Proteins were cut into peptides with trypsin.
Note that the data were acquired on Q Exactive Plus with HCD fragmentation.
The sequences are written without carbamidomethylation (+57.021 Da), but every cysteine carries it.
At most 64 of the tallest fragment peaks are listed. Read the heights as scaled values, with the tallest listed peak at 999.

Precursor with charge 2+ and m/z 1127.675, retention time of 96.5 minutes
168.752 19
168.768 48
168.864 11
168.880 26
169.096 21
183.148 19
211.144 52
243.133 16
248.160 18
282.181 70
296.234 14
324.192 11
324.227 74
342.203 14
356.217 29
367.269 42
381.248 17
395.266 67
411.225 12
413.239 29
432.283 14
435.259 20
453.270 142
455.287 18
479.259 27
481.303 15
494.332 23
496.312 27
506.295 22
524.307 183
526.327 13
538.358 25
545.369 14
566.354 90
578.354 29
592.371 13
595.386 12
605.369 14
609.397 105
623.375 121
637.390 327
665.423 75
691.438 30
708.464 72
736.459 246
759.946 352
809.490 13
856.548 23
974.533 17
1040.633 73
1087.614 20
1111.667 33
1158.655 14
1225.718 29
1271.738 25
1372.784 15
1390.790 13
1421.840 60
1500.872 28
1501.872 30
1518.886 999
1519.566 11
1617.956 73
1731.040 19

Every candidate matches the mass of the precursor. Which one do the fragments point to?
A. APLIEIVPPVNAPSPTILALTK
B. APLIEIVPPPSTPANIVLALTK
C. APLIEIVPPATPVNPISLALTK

Answer A: APLIEIVPPVNAPSPTILALTK. b and y ions matched in the spectrum: 18 for A, 15 for B and 15 for C.

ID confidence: 99%
Assigned peaks: 169.10 (b2), 183.15 (int. PL-CO), 211.14 (int. PL), 243.13 (int. IE), 248.16 (y2), 282.18 (b3), 324.19 (int. EIV-H2O), 324.23 (int. PLI), 342.20 (int. EIV), 356.22 (int. LIE), 367.27 (a4), 395.27 (b4), 432.28 (y4), 453.27 (int. PLIE), 455.29 (int. IEIV), 479.26 (int. PPVNA), 496.31 (a5), 506.30 (b5-H2O), 524.31 (b5), 545.37 (y5), 566.35 (int. PLIEI), 609.40 (a6), 637.39 (b6), 665.42 (int. PLIEIV), 708.46 (a7), 736.46 (b7), 759.95 (y15^2), 856.55 (y8), 1040.63 (y10), 1111.67 (y11), 1225.72 (y12), 1421.84 (y14), 1500.87 (y15-H2O), 1501.87 (y15-NH3), 1518.89 (y15), 1617.96 (y16), 1731.04 (y17)